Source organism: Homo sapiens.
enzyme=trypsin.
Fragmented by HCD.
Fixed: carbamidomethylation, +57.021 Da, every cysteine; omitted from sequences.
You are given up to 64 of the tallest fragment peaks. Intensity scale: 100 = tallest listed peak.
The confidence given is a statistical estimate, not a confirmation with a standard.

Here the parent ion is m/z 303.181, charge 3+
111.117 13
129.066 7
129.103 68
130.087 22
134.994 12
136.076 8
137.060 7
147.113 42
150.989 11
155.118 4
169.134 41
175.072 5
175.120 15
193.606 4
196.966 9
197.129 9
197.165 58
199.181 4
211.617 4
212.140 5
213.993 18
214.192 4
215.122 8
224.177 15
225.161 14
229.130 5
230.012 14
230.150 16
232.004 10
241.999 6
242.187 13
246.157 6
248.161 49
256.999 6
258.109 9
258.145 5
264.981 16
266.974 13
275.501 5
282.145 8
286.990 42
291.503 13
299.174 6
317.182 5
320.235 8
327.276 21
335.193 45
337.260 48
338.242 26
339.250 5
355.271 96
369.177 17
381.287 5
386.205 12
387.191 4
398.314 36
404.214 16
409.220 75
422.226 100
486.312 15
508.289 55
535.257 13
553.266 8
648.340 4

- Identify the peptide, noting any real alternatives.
  KLLMSSTK
Est. probability: 0.99
Not ruled out: n/a

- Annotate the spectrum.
  - 129.10: y1-H2O
- 130.09: y1-NH3
- 147.11: y1
- 169.13: b3-H2O 2+
- 175.07: SS internal
- 211.62: y4 2+
- 214.19: a2
- 224.18: b2-H2O
- 225.16: b2-NH3
- 230.15: y2-H2O
- 242.19: b2
- 248.16: y2
- 317.18: y3-H2O
- 327.28: a3
- 335.19: y3
- 337.26: b3-H2O
- 338.24: b3-NH3
- 355.27: b3
- 404.21: y4-H2O
- 422.23: y4
- 486.31: b4
- 535.26: y5-H2O
- 553.27: y5
- 648.34: y6-H2O